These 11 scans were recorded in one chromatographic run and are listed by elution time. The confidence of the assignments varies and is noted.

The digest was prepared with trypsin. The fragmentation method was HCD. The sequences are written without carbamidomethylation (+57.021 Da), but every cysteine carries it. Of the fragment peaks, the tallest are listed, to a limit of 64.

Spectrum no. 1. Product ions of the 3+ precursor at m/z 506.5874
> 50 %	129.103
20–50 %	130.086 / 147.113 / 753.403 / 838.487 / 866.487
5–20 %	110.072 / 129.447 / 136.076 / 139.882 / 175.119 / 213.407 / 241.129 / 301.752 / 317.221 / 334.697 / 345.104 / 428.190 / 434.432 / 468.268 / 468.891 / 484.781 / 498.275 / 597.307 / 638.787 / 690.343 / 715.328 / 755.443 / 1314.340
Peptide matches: no confident match
Seems to contain ions of: TRPQNVGIK (2+, m/z 506.80): 147.11 (y(1)+), 317.22 (y(3)+), 597.31 (b(5)+), 753.40 (b(7)+), 755.44 (y(7)+), 866.49 (b(8)+)

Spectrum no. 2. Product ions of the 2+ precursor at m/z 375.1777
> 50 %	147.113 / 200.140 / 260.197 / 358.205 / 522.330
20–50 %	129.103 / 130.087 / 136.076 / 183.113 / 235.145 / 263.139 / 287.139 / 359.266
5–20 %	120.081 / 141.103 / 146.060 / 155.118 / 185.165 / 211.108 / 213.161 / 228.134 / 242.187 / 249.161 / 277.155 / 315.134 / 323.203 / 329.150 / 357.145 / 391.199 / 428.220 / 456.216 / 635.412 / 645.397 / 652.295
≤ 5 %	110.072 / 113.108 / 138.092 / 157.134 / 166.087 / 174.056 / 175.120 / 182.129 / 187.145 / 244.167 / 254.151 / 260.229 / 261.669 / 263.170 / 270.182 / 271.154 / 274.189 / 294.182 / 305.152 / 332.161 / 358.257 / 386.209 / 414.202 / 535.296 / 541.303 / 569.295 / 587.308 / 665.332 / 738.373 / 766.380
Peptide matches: unidentified

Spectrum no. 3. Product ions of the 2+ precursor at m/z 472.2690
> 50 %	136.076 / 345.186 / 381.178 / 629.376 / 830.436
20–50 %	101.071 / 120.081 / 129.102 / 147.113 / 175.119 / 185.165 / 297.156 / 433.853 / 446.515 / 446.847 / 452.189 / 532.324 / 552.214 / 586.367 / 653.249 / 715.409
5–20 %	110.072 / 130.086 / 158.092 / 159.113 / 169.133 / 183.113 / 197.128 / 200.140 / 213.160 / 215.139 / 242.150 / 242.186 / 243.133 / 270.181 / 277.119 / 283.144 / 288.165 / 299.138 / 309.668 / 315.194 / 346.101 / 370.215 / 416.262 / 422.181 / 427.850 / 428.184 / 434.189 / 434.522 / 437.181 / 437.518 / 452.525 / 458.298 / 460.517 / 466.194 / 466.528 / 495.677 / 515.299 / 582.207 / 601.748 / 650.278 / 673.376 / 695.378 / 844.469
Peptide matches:
1) VSQPPFIR 0.70
Ion assignments: 101.07 (imm Q), 120.08 (imm F), 158.09 (y(1)-NH3+), 159.11 (a(2)+), 175.12 (y(1)+), 297.16 (b(3)-H2O+), 315.19 (y(5)++), 515.30 (y(4)-NH3+), 532.32 (y(4)+), 629.38 (y(5)+), 844.47 (y(7)+)

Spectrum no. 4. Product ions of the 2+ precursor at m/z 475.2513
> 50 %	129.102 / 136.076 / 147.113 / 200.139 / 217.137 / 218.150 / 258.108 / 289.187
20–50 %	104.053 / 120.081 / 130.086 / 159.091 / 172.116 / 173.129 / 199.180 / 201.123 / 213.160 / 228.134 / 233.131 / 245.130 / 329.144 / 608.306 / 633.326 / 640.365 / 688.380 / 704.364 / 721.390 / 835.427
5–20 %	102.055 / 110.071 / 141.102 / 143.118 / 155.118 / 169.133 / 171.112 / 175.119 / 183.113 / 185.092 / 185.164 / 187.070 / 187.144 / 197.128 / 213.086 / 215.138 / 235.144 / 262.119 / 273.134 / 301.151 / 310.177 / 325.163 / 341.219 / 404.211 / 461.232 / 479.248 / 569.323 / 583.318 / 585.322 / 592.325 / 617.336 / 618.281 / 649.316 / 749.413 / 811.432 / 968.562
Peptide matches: none found

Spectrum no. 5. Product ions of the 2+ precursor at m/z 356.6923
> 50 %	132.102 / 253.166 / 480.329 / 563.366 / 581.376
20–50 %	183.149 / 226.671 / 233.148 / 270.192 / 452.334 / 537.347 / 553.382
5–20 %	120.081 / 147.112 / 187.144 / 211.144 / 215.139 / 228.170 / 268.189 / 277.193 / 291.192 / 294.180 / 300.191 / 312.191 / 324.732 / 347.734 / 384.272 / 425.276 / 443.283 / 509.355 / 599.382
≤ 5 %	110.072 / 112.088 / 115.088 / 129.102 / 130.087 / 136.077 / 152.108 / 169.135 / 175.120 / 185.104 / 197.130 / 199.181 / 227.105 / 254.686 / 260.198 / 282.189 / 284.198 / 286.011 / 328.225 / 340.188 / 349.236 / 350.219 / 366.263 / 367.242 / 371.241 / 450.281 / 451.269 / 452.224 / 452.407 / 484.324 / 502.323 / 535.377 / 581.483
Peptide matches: none found

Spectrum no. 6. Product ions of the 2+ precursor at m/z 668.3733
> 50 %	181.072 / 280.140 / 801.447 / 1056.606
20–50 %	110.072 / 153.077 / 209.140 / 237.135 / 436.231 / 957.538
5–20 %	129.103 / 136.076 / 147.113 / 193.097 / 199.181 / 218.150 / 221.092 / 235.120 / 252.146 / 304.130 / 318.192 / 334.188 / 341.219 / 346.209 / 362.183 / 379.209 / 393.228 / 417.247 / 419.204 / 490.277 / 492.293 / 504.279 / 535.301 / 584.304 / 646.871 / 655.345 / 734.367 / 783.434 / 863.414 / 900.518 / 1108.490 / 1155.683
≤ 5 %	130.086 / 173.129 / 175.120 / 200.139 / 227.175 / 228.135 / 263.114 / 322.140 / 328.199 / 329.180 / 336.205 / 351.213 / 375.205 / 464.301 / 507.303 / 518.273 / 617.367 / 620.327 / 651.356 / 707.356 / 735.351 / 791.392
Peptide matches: unidentified

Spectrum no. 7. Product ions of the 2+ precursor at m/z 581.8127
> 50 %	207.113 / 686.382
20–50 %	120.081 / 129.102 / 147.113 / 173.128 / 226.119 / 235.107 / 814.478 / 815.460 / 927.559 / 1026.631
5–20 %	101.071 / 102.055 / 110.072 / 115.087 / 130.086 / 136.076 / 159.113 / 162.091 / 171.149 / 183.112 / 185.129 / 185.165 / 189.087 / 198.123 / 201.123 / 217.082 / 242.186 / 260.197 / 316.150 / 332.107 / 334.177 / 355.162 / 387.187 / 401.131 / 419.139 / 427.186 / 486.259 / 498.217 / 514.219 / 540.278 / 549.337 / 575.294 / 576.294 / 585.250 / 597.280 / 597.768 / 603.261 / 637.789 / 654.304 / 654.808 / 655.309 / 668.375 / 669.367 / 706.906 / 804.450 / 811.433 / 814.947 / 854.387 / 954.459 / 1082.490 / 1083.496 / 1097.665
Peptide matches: unidentified

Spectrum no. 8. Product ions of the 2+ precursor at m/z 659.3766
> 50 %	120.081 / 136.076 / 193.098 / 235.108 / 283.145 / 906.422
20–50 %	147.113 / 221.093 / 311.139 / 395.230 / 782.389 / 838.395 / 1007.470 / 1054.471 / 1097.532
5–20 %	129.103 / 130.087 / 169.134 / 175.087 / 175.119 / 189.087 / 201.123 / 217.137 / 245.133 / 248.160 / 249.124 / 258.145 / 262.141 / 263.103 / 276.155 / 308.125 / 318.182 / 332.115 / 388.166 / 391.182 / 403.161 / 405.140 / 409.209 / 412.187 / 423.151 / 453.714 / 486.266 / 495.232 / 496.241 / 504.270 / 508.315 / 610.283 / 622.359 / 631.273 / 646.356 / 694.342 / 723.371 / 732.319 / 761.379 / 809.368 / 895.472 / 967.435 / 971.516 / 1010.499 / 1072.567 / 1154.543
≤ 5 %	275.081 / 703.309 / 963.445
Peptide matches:
1) TGVSIVM[+15.9949]GIPTVK 0.25
Ion assignments: 129.10 (y(1)-H2O+), 130.09 (y(1)-NH3+), 147.11 (y(1)+), 258.15 (b(3)+), 761.38 (b(8)+), 971.52 (b(10)+), 1072.57 (b(11)+)
Probable second peptide in the scan: GYSDICNIFTK (2+, m/z 659.31): 221.09 (b(2)+), 248.16 (y(2)+), 308.13 (b(3)+), 395.23 (y(3)+), 423.15 (b(4)+), 508.32 (y(4)+), 782.39 (y(6)+), 895.47 (y(7)+), 1010.50 (y(8)+), 1097.53 (y(9)+)

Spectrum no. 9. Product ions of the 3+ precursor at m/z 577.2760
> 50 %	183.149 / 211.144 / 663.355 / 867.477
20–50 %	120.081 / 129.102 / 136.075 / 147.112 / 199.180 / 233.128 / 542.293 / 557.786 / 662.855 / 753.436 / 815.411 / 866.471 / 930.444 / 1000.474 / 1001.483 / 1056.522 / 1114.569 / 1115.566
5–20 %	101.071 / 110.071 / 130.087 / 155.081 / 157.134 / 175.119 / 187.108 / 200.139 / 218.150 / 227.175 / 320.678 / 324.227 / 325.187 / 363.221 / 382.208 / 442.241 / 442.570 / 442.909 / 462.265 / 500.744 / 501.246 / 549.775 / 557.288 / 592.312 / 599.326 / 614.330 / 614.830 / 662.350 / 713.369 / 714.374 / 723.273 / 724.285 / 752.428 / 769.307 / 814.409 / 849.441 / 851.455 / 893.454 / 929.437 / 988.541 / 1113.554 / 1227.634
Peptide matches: unidentified

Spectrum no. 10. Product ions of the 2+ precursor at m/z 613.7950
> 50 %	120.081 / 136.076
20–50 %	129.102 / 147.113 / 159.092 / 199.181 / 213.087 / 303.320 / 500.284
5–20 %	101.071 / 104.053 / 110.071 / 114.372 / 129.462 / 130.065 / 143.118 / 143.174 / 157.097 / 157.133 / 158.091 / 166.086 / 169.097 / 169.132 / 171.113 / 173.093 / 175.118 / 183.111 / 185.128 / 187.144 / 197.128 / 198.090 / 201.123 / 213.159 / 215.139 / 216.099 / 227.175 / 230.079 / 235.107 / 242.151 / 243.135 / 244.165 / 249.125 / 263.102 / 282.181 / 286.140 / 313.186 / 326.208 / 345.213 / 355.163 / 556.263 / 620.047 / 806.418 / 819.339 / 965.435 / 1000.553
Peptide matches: unknown

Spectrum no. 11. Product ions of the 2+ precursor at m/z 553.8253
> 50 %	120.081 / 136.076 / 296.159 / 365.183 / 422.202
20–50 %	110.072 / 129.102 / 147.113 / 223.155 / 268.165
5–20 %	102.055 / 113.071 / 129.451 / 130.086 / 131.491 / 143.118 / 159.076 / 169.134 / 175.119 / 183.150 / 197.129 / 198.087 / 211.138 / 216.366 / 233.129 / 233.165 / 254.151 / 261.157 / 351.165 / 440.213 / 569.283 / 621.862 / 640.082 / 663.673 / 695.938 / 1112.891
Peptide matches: no confident match